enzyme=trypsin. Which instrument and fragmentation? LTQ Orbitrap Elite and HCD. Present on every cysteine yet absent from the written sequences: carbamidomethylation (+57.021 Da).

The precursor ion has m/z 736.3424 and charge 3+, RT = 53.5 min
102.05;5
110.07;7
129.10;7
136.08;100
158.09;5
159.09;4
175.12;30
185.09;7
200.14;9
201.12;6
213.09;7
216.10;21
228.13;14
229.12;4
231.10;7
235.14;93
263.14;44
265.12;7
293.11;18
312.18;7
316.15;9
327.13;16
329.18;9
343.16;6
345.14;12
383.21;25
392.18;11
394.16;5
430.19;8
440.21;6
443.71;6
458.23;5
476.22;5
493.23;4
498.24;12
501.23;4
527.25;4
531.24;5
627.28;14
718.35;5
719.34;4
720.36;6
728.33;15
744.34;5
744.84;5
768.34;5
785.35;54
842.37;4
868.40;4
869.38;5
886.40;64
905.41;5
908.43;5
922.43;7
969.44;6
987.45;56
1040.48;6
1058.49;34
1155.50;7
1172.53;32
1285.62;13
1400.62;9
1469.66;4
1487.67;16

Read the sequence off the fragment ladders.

The neutral mass of the precursor (m/z 736.3424, 3+) is 2206.005 Da.

y ladder (C-terminus first), start = water + proton (19.018):
y1 175.12: +156.10 = R
y2 312.18: +137.06 = H
y3 383.21: +71.03 = A
y4 498.24: +115.03 = D
y5 627.28: +129.04 = E
y6 728.33: +101.05 = T
y7 785.35: +57.02 = G
y8 886.40: +101.05 = T
y9 987.45: +101.05 = T
y10 1058.49: +71.04 = A
y11 1172.53: +114.04 = N
y12 1285.62: +113.09 = L/I
y14 1487.67: +202.05 = maybe D + S; order not shown
Delta (MH+ - last y): 719.34 = unidentified residues

b series, N-terminal end first, starting from the mass of a proton (1.007):
b2 263.14: +262.13 = maybe V + Y; order not shown
b3 392.18: +129.04 = E
b4 493.23: +101.05 = T
b6 720.36: +227.13 = maybe A + R, or L/I + N, or Q + V; order not shown

These singly charged ions give only part of the sequence: <gap 262.13>ET<gap 227.13><gap 202.05>LNATTGTEDAHR. I and L are not distinguished.

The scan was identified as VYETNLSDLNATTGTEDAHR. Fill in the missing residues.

The gap of 262.13 is VY, calculated 262.132.
The gap of 227.13 is NL, calculated 227.127.
The gap of 202.05 is SD, calculated 202.059.
Its calculated mass is 2206.014 Da, and the precursor gives 2206.005.

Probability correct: 0.99
Assignments:
mz,ion
102.05,immonium E
110.07,immonium H
136.08,immonium Y
158.09,y1-NH3
175.12,y1
200.14,internal-NL-CO
201.12,internal-LS
213.09,internal-ET-H2O
216.10,internal-TN
228.13,internal-NL
229.12,internal-DL
231.10,internal-ET
235.14,a2
263.14,b2
265.12,internal-YE-CO
293.11,internal-YE
312.18,y2
316.15,internal-LSD
327.13,internal-ETN-H2O
329.18,internal-TNL
343.16,internal-DLN
345.14,internal-ETN
383.21,y3
392.18,b3
394.16,internal-YET
430.19,internal-NLSD
443.71,y8²⁺
458.23,internal-ETNL
493.23,b4
498.24,y4
627.28,y5
720.36,b6
728.33,y6
744.34,y14²⁺
744.84,y14²⁺+i
785.35,y7
868.40,y8-H2O
869.38,y8-NH3
886.40,y8
908.43,y17²⁺
969.44,y9-H2O
987.45,y9
1040.48,y10-H2O
1058.49,y10
1155.50,y11-NH3
1172.53,y11
1285.62,y12
1469.66,y14-H2O
1487.67,y14